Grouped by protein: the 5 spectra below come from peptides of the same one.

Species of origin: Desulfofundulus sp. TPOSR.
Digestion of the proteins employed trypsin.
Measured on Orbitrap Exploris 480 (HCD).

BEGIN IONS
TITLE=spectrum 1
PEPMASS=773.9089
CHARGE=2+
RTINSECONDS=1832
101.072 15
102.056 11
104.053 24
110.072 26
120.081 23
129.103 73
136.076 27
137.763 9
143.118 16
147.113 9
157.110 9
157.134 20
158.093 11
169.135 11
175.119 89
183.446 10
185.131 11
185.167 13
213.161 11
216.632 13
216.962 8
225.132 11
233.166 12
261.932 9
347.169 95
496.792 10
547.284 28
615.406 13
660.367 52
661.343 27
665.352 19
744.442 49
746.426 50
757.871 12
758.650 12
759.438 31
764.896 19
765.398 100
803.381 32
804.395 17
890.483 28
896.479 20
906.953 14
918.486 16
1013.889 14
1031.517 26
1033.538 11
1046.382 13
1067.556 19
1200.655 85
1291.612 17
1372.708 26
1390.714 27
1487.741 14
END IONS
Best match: RVFIVEPLMDGDR (99%)
Peak annotations: imm E (102.056), imm M (104.053), imm F (120.081), y1-H2O (157.110), y1-NH3 (158.093), y1 (175.119), IV-CO internal (185.167), IV internal (213.161), y3 (347.169), b5 (615.406), b6 (744.442), parent-H2O 2+ (764.896), parent-NH3 2+ (765.398), y7 (803.381), b10 (1200.655), b12 (1372.708), y12 (1390.714)

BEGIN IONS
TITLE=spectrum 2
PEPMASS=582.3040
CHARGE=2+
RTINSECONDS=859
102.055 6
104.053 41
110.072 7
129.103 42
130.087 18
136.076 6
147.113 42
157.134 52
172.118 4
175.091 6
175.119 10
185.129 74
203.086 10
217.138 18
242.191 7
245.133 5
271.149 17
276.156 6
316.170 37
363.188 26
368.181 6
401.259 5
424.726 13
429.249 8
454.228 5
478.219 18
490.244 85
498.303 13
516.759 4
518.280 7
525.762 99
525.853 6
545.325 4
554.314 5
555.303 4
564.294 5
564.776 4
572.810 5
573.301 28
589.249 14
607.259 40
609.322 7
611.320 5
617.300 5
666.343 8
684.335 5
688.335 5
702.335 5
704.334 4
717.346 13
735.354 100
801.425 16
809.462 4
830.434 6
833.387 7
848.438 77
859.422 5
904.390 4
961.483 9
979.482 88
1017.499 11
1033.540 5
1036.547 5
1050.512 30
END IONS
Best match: LAMLKEDSEK (99%)
Peak annotations: imm E (102.055), imm M (104.053), y1-H2O (129.103), y1-NH3 (130.087), y1 (147.113), a2 (157.134), AM-CO internal (175.091), b2 (185.129), AM internal (203.086), ML-CO internal (217.138), ML internal (245.133), y2 (276.156), b3 (316.170), y3 (363.188), y6 2+ (368.181), a4 (401.259), y7 2+ (424.726), b4 (429.249), y4 (478.219), y8 2+ (490.244), y9-H2O 2+ (516.759), y9 2+ (525.762), parent-H2O 2+ (573.301), y5-H2O (589.249), y5 (607.259), y6-H2O (717.346), y6 (735.354), b7 (801.425), y7-H2O (830.434), y7 (848.438), y8 (979.482), b9 (1017.499), y9 (1050.512)

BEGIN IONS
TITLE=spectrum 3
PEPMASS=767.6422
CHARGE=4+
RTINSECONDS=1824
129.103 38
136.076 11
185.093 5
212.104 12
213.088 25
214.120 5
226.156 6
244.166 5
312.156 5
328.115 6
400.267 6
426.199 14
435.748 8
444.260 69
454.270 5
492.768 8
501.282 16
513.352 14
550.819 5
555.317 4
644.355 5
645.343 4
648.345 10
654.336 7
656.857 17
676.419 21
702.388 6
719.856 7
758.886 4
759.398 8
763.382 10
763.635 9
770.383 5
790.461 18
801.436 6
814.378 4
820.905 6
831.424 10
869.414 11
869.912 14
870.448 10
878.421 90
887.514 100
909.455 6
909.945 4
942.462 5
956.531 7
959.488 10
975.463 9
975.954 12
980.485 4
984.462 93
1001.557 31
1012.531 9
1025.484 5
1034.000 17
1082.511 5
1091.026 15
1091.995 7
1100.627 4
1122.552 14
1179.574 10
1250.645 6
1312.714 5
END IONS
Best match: KPLDTFEQYKGMTTDPDVNPNYIRPK (99%)
Peak annotations: y1-H2O (129.103), imm Y (136.076), DP-CO internal (185.093), NP internal (212.104), DP internal (213.088), VN internal (214.120), b2 (226.156), y2 (244.166), PDV internal (312.156), DPD internal (328.115), y3 (400.267), PDVN internal (426.199), y7-NH3 2+ (435.748), y7 2+ (444.260), b4 (454.270), y8-NH3 2+ (492.768), y8 2+ (501.282), y4 (513.352), y9 2+ (550.819), b5 (555.317), PNYIR internal (644.355), y11-NH3 2+ (648.345), b11 2+ (654.336), y11 2+ (656.857), y5 (676.419), b6 (702.388), b12 2+ (719.856), parent-NH3 4+ (763.382), parent-NH3 4+ M+1 (763.635), b13 2+ (770.383), y6 (790.461), b14 2+ (820.905), b7 (831.424), b15-H2O 2+ (869.414), b15-NH3 2+ (869.912), b15 2+ (878.421), y7 (887.514), y16 2+ (909.455), b8-NH3 (942.462), b8 (959.488), b17-H2O 2+ (975.463), b17-NH3 2+ (975.954), y25 3+ (980.485), b17 2+ (984.462), y8 (1001.557), b18-NH3 2+ (1025.484), b18 2+ (1034.000), b19-NH3 2+ (1082.511), b19 2+ (1091.026), y9 (1100.627), b9 (1122.552), b10 (1250.645), y11 (1312.714)

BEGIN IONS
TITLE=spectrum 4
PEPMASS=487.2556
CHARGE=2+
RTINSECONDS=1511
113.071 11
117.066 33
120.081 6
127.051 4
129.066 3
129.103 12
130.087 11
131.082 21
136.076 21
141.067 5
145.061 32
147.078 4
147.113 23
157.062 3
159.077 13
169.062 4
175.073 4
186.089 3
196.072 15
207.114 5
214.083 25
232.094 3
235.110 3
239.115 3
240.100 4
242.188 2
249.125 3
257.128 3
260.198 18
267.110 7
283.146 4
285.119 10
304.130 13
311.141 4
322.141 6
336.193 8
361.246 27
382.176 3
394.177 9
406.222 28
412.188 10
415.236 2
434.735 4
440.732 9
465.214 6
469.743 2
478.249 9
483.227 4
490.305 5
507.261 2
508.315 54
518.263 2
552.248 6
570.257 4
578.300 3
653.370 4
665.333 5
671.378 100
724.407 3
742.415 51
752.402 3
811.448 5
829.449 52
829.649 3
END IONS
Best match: GSSAYFTLK (99%)
Peak annotations: a2 (117.066), imm F (120.081), b2-H2O (127.051), y1-H2O (129.103), y1-NH3 (130.087), SA-CO internal (131.082), imm Y (136.076), SA-H2O internal (141.067), b2 (145.061), SS-CO internal (147.078), y1 (147.113), SS-H2O internal (157.062), SA internal (159.077), SS internal (175.073), AY-CO internal (207.114), b3-H2O (214.083), b3 (232.094), AY internal (235.110), y2-H2O (242.188), FT internal (249.125), y2 (260.198), YF-CO internal (283.146), b4-H2O (285.119), SAY-H2O internal (304.130), YF internal (311.141), SAY internal (322.141), y5 2+ (336.193), y3 (361.246), AYF internal (382.176), YFT-H2O internal (394.177), y7-H2O 2+ (406.222), YFT internal (412.188), parent-H2O 2+ (478.249), AYFT internal (483.227), y4-H2O (490.305), y4 (508.315), y5-H2O (653.370), y5 (671.378), y6-H2O (724.407), y6 (742.415), y7 (829.449)

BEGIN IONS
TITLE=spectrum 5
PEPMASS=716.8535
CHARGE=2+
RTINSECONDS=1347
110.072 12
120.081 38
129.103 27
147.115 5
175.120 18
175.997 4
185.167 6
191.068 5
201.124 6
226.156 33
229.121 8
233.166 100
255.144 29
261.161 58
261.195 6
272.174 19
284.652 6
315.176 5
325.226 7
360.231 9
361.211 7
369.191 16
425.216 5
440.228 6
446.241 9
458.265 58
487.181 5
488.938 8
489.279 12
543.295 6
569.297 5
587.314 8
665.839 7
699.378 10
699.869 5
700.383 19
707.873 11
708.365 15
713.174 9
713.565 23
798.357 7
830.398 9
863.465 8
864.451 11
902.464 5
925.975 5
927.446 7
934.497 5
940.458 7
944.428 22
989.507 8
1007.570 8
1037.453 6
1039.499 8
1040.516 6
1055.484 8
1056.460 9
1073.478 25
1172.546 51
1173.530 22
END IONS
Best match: FIVENNEEPKVD (99%)
Peak annotations: imm F (120.081), VE-CO internal (201.124), PK internal (226.156), VE internal (229.121), a2 (233.166), b2 (261.161), PKV internal (325.226), b3 (360.231), y3 (361.211), y4 (458.265), ENNE internal (487.181), b4 (489.279), y5-H2O (569.297), y5 (587.314), y7 (830.398), y8 (944.428), b9-NH3 (1055.484), y9-NH3 (1056.460), y9 (1073.478), y10 (1172.546)

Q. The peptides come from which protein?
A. Adenylylsulfate reductase subunit A (SAMN02745219_03058, A0A1M6L506, Desulfofundulus thermosubterraneus).

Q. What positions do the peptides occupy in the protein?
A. RVFIVEPLMDGDR (161-173), GSSAYFTLK (226-234), FIVENNEEPKVD (453-464), KPLDTFEQYKGMTTDPDVNPNYIRPK (477-502), LAMLKEDSEK (537-546).

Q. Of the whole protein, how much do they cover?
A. In residues: 70 of 627, or 11%.